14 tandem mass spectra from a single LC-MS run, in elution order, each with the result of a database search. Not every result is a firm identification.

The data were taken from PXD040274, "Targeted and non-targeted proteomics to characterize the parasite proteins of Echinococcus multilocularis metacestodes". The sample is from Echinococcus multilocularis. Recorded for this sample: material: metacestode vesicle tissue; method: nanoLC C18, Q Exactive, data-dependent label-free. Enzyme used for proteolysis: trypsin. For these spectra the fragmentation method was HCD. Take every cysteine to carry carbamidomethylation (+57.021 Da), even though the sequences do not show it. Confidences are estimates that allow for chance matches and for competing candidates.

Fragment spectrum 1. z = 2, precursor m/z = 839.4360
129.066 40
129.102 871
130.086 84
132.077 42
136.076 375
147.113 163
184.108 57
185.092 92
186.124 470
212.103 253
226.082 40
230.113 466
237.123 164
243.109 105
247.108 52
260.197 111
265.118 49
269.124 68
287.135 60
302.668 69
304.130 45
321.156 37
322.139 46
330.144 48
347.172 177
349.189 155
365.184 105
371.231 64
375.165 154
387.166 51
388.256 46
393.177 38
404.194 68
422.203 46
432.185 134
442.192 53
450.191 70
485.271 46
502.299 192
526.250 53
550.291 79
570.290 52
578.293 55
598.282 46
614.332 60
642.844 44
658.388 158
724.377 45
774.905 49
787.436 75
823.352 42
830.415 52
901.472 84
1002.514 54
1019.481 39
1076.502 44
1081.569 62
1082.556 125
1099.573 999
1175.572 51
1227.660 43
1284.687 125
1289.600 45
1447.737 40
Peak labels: {"y1 +K": 147.113, "y2 +L": 260.197, "y3 +Q": 388.256, "y4 +N": 502.299, "y6 +GV": 658.388, "y7 +E": 787.436, "y8 +N": 901.472, "y9 +T": 1002.514, "y10 +P": 1099.573, "y10++": 550.291, "y11 +K": 1227.660, "y11++": 614.332, "y12 +G": 1284.687, "y12++": 642.844, "y13 +Y": 1447.737, "y13++": 724.377, "y14++ +T": 774.905, "b2 +GA": 129.066, "b3 +T": 230.113, "b4 +Y": 393.177, "b6 +GK": 578.293, "b10": 1019.481, "b11 +G": 1076.502, "b12 +V": 1175.572, "b13 +N": 1289.600, "y1-H2O": 129.102, "y1-NH3": 130.086, "y3-NH3": 371.231, "y4-NH3": 485.271, "y10-H2O": 1081.569, "y10-NH3": 1082.556, "b3-H2O": 212.103, "b4-H2O": 375.165, "b5-H2O": 432.185, "a4": 365.184, "prec-NH3++": 830.415, "GK internal": 186.124, "TY-CO internal": 237.123, "NQ internal": 243.109, "TY-H2O internal": 247.108, "TY internal": 265.118, "TYG-H2O internal": 304.130, "TYG internal": 322.139, "YGK internal": 349.189, "PTNE internal": 442.192, "PTNEGV internal": 598.282, "immonium Y": 136.076}
Best hit: GATYGKPTNEGVNQLK via the M+1 peak 99%
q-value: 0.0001 | Protein: Ribosomal protein L15 (EmuJ_000252800, A0A087W238)

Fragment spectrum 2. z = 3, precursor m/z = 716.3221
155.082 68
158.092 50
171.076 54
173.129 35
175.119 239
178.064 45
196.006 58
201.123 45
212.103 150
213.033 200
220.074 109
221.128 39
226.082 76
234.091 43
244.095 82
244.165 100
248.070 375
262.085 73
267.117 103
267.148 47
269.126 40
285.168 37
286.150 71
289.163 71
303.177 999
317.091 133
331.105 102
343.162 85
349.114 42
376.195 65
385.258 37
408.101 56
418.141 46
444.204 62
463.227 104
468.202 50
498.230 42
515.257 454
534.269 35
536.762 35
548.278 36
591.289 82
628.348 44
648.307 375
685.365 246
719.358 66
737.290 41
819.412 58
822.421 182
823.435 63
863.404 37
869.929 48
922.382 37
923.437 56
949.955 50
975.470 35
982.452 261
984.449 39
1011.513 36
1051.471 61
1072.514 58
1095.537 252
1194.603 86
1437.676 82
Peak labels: {"y1 +R": 175.119, "y2 +Q": 303.177, "y4 +PD": 515.257, "y6 +GI": 685.365, "y7 +H": 822.421, "y8 +C": 982.452, "y9 +I": 1095.537, "y10 +V": 1194.603, "y14++": 819.412, "y15++ +T": 869.929, "b2 +SC": 248.070, "b3 +C": 408.101, "y1-NH3": 158.092, "y2-H2O": 285.168, "y2-NH3": 286.150, "y4-NH3": 498.230, "a2": 220.074, "SI-CO internal": 173.129, "SI internal": 201.123, "CT-CO internal": 234.091, "CT internal": 262.085, "NEV internal": 343.162, "ICHG internal": 468.202}
Best hit: SCCTSINEVICHGIPDQR via the M+1 peak 99%
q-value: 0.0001

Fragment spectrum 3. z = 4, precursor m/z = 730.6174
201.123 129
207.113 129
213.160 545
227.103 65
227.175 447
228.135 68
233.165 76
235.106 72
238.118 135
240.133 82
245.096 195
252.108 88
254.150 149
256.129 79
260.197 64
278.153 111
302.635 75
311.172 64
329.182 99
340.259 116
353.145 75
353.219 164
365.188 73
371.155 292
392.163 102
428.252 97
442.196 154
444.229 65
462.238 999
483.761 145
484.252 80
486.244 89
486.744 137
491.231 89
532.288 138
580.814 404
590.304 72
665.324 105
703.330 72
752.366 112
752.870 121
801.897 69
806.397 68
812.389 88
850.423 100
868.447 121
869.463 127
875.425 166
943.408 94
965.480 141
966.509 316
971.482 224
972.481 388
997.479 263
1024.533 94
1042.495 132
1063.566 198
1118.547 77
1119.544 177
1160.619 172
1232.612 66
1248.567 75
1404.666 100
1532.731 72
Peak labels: {"y2 +MK": 278.153, "y3 +S": 365.188, "y4 +P": 462.238, "y8": 997.479, "y10 +NH": 1248.567, "y12 +GV": 1404.666, "y13++ +V": 752.366, "y14++ +V": 801.897, "y15++ +F": 875.425, "y17+++ +PM(ox)": 665.324, "y22+++": 812.389, "b2 +VI": 213.160, "y4-H2O": 444.229, "y7-H2O": 850.423, "SAP-H2O internal": 238.118, "SAP internal": 256.129, "PSAD internal": 371.155, "PM(ox)F internal": 392.163, "PSADA internal": 442.196, "PM(ox)FV internal": 491.231, "PM(ox)FVV internal": 590.304, "y13++ 13C": 752.870}
Best hit: VIISAPSADAPM(ox)FVVGVNHEKYDPSMK via the M+1 peak 90%
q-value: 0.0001 | Protein: Glyceraldehyde-3-phosphate dehydrogenase (EmuJ_000254600, A0A087W2E9)

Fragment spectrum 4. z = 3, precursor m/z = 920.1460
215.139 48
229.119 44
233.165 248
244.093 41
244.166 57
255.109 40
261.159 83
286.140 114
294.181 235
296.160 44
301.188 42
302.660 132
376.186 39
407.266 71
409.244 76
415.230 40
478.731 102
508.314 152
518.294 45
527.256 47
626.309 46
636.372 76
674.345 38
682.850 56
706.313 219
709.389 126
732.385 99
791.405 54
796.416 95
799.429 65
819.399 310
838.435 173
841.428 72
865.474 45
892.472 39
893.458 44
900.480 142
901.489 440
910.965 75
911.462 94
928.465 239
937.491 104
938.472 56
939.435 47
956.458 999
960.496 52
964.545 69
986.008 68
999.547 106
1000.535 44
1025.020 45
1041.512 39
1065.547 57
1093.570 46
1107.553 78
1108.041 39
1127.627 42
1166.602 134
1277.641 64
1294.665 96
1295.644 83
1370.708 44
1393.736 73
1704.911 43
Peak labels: {"y2 +FK": 294.181, "y3 +L": 407.266, "y4 +T": 508.314, "y7 +GGS": 709.389, "y8 +E": 838.435, "y9 +V": 937.491, "y10 +Q": 1065.547, "y11 +T": 1166.602, "y12 +Q": 1294.665, "y13 +V": 1393.736, "y16 +PTL": 1704.911, "y17++ +P": 901.489, "b6": 706.313, "b7 +I": 819.399, "b8 +H": 956.458, "b8++": 478.731, "b9++ +P": 527.256, "b11++ +PT": 626.309, "b12++ +L": 682.850, "b13++ +V": 732.385, "b14++ +Q": 796.416, "b16++ +TQ": 910.965, "b17++ +V": 960.496, "b18++ +E": 1025.020, "y12-NH3": 1277.641, "y17-H2O++": 892.472, "b2-NH3": 255.109, "b8-NH3": 939.435, "b12-NH3++": 674.345, "a7": 791.405, "a8": 928.465, "TL internal": 215.139, "VE internal": 229.119, "LF-CO internal": 233.165, "EGG internal": 244.093, "LF internal": 261.159, "VEG internal": 286.140, "PPT internal": 296.160, "PPTL internal": 409.244, "PPTLVQ internal": 636.372, "b16++ 13C": 911.462}
Best hit: DRGFTEIHPPTLVQTQVEGGSTLFK via the M+1 peak 99%
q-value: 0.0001

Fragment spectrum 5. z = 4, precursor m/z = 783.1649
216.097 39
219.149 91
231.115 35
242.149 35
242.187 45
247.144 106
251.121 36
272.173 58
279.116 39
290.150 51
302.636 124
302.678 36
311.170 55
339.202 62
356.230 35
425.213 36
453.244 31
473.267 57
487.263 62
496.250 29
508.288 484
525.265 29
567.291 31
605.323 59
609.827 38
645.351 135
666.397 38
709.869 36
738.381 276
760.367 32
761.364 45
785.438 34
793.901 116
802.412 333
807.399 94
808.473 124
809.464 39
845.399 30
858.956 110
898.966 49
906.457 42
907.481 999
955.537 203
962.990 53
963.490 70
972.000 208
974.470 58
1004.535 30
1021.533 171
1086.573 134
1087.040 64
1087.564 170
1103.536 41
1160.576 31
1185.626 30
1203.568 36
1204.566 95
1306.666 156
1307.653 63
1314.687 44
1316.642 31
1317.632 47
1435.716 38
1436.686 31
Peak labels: {"y4": 508.288, "y7 +PSD": 807.399, "y8 +V": 906.457, "y11++ +GVR": 609.827, "y12++ +A": 645.351, "y13++ +E": 709.869, "y14++ +G": 738.381, "y15++ +Q": 802.412, "y16++ +I": 858.956, "y17++ +P": 907.481, "y17+++": 605.323, "y18++ +E": 972.000, "y19++ +V": 1021.533, "y20++ +M": 1087.040, "y21++ +F": 1160.576, "b2 +LK": 242.187, "b3 +N": 356.230, "b6 +PNV": 666.397, "b8 +AA": 808.473, "b9 +F": 955.537, "b10 +M": 1086.573, "b11 +V": 1185.626, "b12 +E": 1314.687, "y15-NH3++": 793.901, "y17-NH3++": 898.966, "y18-H2O++": 962.990, "y18-NH3++": 963.490, "b3-NH3": 339.202, "MV internal": 231.115, "IQ internal": 242.149, "FM-CO internal": 251.121, "FM internal": 279.116, "AAF internal": 290.150, "PNV internal": 311.170, "NPNV internal": 425.213, "PNVAA internal": 453.244, "PIQGE internal": 525.265}
Best hit: LKNPNVAAFMVEPIQGEAGVRVPSDGYLR via the M+2 peak 99%
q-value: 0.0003 | Protein: Ornithine aminotransferase (EmuJ_001032200, U6I0U1)

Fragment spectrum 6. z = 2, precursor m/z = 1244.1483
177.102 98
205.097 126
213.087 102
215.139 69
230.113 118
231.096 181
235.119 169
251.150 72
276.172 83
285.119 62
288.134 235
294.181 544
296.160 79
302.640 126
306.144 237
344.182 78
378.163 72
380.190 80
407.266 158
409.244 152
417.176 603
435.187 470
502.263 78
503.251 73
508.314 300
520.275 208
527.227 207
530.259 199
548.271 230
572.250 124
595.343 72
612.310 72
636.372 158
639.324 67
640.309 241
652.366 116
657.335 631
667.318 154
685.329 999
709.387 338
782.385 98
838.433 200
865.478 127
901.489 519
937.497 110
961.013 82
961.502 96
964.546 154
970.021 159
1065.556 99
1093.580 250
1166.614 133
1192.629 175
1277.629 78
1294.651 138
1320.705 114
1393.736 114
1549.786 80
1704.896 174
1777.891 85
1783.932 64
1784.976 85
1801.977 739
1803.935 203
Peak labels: {"y2 +FK": 294.181, "y3 +L": 407.266, "y4 +T": 508.314, "y5 +S": 595.343, "y6 +G": 652.366, "y7 +G": 709.387, "y8 +E": 838.433, "y9 +V": 937.497, "y10 +Q": 1065.556, "y11 +T": 1166.614, "y12 +Q": 1294.651, "y13 +V": 1393.736, "y16 +PTL": 1704.896, "y17 +P": 1801.977, "y17++": 901.489, "y18++ +H": 970.021, "b2 +GF": 205.097, "b3 +T": 306.144, "b4 +E": 435.187, "b5 +I": 548.271, "b6 +H": 685.329, "b7 +P": 782.385, "b10 +PTL": 1093.580, "b11 +V": 1192.629, "b12 +Q": 1320.705, "b14 +TQ": 1549.786, "b16 +VE": 1777.891, "y2-H2O": 276.172, "y12-NH3": 1277.629, "y12-NH3++": 639.324, "y17-H2O": 1783.932, "y17-NH3": 1784.976, "y18-H2O++": 961.013, "y18-NH3++": 961.502, "b3-H2O": 288.134, "b4-H2O": 417.176, "b5-H2O": 530.259, "b6-H2O": 667.318, "a2": 177.102, "a5": 520.275, "a6": 657.335, "TE-H2O internal": 213.087, "TL internal": 215.139, "QT internal": 230.113, "TE internal": 231.096, "HP internal": 235.119, "IH internal": 251.150, "PPT internal": 296.160, "TEI internal": 344.182, "FTE internal": 378.163, "EIH internal": 380.190, "PPTL internal": 409.244, "PPTLVQ internal": 636.372}
Best hit: GFTEIHPPTLVQTQVEGGSTLFK via the M+1 peak 99%
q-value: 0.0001

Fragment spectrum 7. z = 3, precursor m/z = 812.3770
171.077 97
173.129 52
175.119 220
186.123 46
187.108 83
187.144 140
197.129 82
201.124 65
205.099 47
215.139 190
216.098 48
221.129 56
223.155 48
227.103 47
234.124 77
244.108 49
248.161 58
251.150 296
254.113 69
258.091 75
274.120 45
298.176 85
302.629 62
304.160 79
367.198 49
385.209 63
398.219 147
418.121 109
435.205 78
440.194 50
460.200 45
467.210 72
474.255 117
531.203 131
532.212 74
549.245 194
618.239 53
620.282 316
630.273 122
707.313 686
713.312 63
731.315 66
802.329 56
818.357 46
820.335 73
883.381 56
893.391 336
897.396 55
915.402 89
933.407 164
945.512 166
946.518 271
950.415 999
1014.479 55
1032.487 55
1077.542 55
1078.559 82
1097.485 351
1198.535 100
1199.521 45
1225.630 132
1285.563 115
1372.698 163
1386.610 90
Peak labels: {"y1 +R": 175.119, "y2 +E": 304.160, "y3 +M": 435.205, "y4 +N": 549.245, "y5 +A": 620.282, "y6 +S": 707.313, "y7 +W": 893.391, "y8 +G": 950.415, "y9 +F": 1097.485, "y10 +T": 1198.535, "y11 +S": 1285.563, "y12 +T": 1386.610, "b2 +LT": 215.139, "b2-H2O": 197.129, "b3-H2O": 298.176, "b4-H2O": 385.209, "a2": 187.144, "VT-CO internal": 173.129, "VT internal": 201.124, "FG internal": 205.099, "GW internal": 244.108, "CI internal": 274.120}
Best hit: LTTSP(ox)CCIVTSTFGWSANMER via the M+1 peak 80%

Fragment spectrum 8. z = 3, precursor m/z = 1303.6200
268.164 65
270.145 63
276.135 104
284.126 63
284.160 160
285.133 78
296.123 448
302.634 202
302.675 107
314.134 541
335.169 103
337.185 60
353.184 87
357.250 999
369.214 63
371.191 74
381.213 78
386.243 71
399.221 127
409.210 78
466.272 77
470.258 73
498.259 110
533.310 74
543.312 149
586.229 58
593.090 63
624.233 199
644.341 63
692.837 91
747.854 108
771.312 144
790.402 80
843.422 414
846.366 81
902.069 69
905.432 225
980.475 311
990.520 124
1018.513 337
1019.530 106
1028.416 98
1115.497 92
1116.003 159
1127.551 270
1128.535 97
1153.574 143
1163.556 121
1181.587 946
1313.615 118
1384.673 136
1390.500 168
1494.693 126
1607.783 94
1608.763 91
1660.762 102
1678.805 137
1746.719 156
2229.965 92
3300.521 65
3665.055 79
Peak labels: {"y3 +PIK": 357.250, "y5 +AD": 543.312, "y8 +GQD": 843.422, "y9 +H": 980.475, "y10 +F": 1127.551, "y11 +W": 1313.615, "y12 +A": 1384.673, "y12++": 692.837, "y20++": 1115.497, "b4": 386.243, "b5 +F": 533.310, "b7 +QE": 790.402, "b8 +D": 905.432, "b9 +L": 1018.513, "b10 +Y": 1181.587, "b13 +PDT": 1494.693, "b13++": 747.854, "b14 +I": 1607.783, "b15 +A": 1678.805, "b4-NH3": 369.214, "b6-NH3": 644.341, "b10-H2O": 1163.556, "a9": 990.520, "APV internal": 268.164, "FQ internal": 276.135, "PVS internal": 284.160, "FH internal": 285.133, "PDT-H2O internal": 296.123, "PDT internal": 314.134, "PVSS internal": 371.191, "y20++ 13C": 1116.003}
Best hit: KSGLFQEDLYPDTIAPVSSISCDAWFHGQDADPIK via the M+1 peak 90%
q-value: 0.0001 | Protein: Coronin (EmuJ_001056750, A0A068YDK1)

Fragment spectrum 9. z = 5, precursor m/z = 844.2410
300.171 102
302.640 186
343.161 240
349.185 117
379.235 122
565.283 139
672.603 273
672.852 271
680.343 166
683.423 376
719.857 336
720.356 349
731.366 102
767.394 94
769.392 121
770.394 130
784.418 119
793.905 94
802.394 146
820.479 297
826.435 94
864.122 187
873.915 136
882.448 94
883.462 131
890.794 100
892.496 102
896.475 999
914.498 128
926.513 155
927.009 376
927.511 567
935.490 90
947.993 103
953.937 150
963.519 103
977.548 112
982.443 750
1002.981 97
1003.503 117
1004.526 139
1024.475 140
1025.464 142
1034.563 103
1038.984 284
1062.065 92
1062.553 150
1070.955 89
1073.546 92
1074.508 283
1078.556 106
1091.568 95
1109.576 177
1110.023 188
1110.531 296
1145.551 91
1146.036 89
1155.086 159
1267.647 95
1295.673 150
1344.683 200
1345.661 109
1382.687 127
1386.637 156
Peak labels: {"y6": 683.423, "y7 +H": 820.479, "y8 +D": 935.490, "y10 +SS": 1109.576, "y12 +CL": 1382.687, "y17++": 947.993, "y18++ +L": 1004.526, "y19++ +D": 1062.065, "y20++ +W": 1155.086, "y20+++": 770.394, "y23++ +PAL": 1295.673, "y23+++": 864.122, "y24+++ +P": 896.475, "b3 +VNE": 343.161, "b13": 1344.683, "y10-H2O": 1091.568, "LAPP internal": 379.235, "PPALWD internal": 680.343}
Best hit: VNELTGIKESDTGLAPPALWDLVADKVCLSSDHPLQVAR via the M+2 peak 90%
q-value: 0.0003 | Protein: 26S proteasome regulatory subunit 7 (EmuJ_000119000, A0A087VYW8)

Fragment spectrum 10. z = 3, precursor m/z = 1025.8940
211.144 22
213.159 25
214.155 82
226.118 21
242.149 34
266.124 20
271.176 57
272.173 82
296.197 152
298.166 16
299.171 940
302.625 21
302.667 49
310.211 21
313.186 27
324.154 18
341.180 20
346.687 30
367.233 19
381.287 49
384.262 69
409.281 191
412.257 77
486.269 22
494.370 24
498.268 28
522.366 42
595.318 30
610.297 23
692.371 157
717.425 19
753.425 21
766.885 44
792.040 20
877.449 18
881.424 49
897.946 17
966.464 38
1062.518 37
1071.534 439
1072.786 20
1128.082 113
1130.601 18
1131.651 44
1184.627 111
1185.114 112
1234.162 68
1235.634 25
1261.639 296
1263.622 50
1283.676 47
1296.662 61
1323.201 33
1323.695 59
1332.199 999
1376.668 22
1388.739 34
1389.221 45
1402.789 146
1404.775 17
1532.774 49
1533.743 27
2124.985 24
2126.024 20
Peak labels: {"y7": 717.425, "y12": 1261.639, "y13 +D": 1376.668, "y14 +R": 1532.774, "y14++": 766.885, "y16++ +FD": 897.946, "y17++ +H": 966.464, "y19++ +PI": 1071.534, "y20++ +I": 1128.082, "y21++ +L": 1184.627, "y22++ +V": 1234.162, "y23++ +V": 1283.676, "y24++ +P": 1332.199, "y25++ +I": 1388.739, "b3 +VAQ": 299.171, "b4 +I": 412.257, "y3-NH3": 384.262, "y19-H2O++": 1062.518, "y24-H2O++": 1323.201, "y24-NH3++": 1323.695, "a3": 271.176, "IP internal": 211.144, "VL internal": 213.159, "QI-CO internal": 214.155, "QI internal": 242.149, "PVV internal": 296.197, "IPV internal": 310.211, "AQI internal": 313.186, "IPVV internal": 409.281, "PVVLI internal": 522.366, "PIHFD internal": 610.297}
Best hit: VAQIPVVLIPIHFDRDPANMMAASSILR via the M+1 peak 90%
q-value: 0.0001 | Protein: GMP synthase (glutamine-hydrolyzing) (EmuJ_001198000, A0A068XUU5)

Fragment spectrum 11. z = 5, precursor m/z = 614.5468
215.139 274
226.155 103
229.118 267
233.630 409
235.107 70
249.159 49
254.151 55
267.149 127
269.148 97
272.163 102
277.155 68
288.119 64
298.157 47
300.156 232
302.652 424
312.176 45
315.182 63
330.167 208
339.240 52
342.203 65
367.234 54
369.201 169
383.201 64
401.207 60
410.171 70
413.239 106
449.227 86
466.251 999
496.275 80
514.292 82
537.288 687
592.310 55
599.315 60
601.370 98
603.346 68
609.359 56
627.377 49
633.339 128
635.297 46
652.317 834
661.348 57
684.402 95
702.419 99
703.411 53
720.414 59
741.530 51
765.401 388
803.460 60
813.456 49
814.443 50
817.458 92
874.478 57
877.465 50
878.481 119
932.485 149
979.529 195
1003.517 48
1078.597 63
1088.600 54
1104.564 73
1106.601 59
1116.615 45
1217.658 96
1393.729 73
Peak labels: {"y2 +HR": 312.176, "y3 +G": 369.201, "y4 +P": 466.251, "y4++": 233.630, "y5 +A": 537.288, "y5++": 269.148, "y6 +D": 652.317, "y7 +I": 765.401, "y7++": 383.201, "y8 +I": 878.481, "y9 +T": 979.529, "y10 +V": 1078.597, "b3 +GIT": 272.163, "b7": 684.402, "y4-NH3": 449.227, "y6-NH3": 635.297, "b3-H2O": 254.151, "b4-H2O": 367.234, "IT internal": 215.139, "PK internal": 226.155, "ID internal": 229.118, "YL-CO internal": 249.159, "YL internal": 277.155, "DIA internal": 300.156, "WK internal": 315.182, "TID internal": 330.167, "IDI internal": 342.203, "IDIA internal": 413.239, "PKYLV internal": 601.370, "PKYLVT internal": 702.419}
Best hit: GITIDIALWKFETPKYLVTIIDAPGHR via the M+1 peak 90%
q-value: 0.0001

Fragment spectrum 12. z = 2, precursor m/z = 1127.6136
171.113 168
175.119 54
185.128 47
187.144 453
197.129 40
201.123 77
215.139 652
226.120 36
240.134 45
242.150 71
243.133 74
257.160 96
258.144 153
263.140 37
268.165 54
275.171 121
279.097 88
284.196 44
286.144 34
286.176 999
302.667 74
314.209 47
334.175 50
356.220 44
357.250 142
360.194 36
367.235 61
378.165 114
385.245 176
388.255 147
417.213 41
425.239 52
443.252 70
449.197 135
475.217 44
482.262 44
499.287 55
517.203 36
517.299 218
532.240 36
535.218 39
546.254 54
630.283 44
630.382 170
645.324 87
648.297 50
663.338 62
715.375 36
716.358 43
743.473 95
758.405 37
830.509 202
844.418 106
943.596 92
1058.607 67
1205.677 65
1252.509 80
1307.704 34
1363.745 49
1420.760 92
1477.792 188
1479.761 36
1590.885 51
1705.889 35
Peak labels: {"y2 +QK": 275.171, "y3 +I": 388.255, "y4 +E": 517.299, "y5 +L": 630.382, "y6 +L": 743.473, "y9 +DIS": 1058.607, "y10 +F": 1205.677, "y12 +GT": 1363.745, "y13 +G": 1420.760, "y14 +G": 1477.792, "y15 +L": 1590.885, "y16 +D": 1705.889, "b2 +TI": 215.139, "b3 +A": 286.176, "b4 +V": 385.245, "b6 +YD": 663.338, "y2-H2O": 257.160, "y2-NH3": 258.144, "y4-H2O": 499.287, "b2-H2O": 197.129, "b3-H2O": 268.165, "b4-H2O": 367.235, "b6-H2O": 645.324, "b7-H2O": 758.405, "a2": 187.144, "a4": 357.250, "AV internal": 171.113, "IA internal": 185.128, "IS internal": 201.123, "IQ internal": 242.150, "LE internal": 243.133, "VY internal": 263.140, "YD internal": 279.097, "IAV internal": 284.196, "ISL internal": 314.209, "AVY internal": 334.175, "LLE internal": 356.220, "VYD internal": 378.165, "SLLE internal": 443.252}
Best hit: TIAVYDLGGGTFDISLLEIQK via the M+1 peak 90%
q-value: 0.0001 | Protein: Heat shock protein 70 (EmuJ_001065400, A0A068YL31)

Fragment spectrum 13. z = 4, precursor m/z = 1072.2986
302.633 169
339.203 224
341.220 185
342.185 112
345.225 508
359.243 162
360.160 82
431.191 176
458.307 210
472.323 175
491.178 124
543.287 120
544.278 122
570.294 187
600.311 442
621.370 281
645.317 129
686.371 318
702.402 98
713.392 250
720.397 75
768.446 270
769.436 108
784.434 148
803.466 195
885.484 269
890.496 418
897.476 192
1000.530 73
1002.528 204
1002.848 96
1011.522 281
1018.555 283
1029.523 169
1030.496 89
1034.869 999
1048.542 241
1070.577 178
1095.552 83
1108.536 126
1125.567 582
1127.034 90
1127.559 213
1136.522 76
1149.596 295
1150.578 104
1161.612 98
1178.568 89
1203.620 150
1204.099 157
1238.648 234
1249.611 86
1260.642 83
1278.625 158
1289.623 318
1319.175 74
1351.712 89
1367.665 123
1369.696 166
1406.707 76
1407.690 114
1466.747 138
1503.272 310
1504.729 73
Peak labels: {"y3 +IAR": 359.243, "y4 +L": 472.323, "y6 +TE": 702.402, "y7 +T": 803.466, "y8 +S": 890.496, "y9 +Q": 1018.555, "y10 +M": 1149.596, "y11 +E": 1278.625, "y12 +Q": 1406.707, "b3 +IQV": 341.220, "b9": 1070.577, "b23++": 1319.175, "y9-H2O": 1000.530, "y11-H2O": 1260.642, "b10-NH3": 1150.578, "b21-H2O++": 1204.099}
Best hit: IQVLAEEMRPNIKDVN(deam)EEDLSLVLEQEMQSTTELIAR via the M+1 peak 45%; alternatively IQVLAEEMRPN(deam)IKDVNEEDLSLVLEQEMQSTTELIAR via the M+1 peak 25%; alternatively IQVLAEEMRPNIKDVNEEDLSLVLEQEMQSTTELIAR via the M+2 peak 20%
Protein: Huntingtin interacting protein 1 (EmuJ_000728100, A0A068Y8Z2)

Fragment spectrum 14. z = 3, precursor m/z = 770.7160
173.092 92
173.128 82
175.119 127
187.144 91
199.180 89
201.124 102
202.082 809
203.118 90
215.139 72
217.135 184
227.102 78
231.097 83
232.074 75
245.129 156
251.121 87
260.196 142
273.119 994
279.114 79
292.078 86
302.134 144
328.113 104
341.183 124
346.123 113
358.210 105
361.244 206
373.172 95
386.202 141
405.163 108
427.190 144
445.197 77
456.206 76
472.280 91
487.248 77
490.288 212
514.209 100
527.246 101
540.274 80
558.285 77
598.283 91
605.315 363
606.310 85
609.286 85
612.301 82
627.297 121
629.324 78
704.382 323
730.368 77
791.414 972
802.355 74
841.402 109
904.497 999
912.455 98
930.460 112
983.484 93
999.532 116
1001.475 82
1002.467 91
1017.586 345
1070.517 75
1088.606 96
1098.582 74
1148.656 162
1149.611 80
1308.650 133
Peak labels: {"y2 +IK": 260.196, "y3 +T": 361.244, "y4 +E": 490.288, "y5 +D": 605.315, "y6 +V": 704.382, "y7 +S": 791.414, "y8 +L": 904.497, "y9 +I": 1017.586, "y11 +CM": 1308.650, "b2 +SN": 202.082, "b3 +A": 273.119, "b4 +I": 386.202, "b5 +T": 487.248, "b6 +A": 558.285, "b7 +A": 629.324, "b8 +T": 730.368, "b10 +EA": 930.460, "b11 +A": 1001.475, "y4-H2O": 472.280, "b6-H2O": 540.274, "b7-NH3": 612.301, "b9-H2O": 841.402, "b11-H2O": 983.484, "a4": 358.210, "TA internal": 173.092, "LS-CO internal": 173.128, "IT-CO internal": 187.144, "LS internal": 201.124, "IT internal": 215.139, "MI-CO internal": 217.135, "TE internal": 231.097, "AC internal": 232.074, "MI internal": 245.129, "CM internal": 292.078, "ATE internal": 302.134, "DET-H2O internal": 328.113, "DET internal": 346.123, "AATE internal": 373.172, "CMI internal": 405.163}
Best hit: SNAITAATEAACMILSVDETIK via the M+1 peak 99%
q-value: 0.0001 | Protein: T-complex protein 1 subunit eta (EmuJ_000576700, A0A068Y841)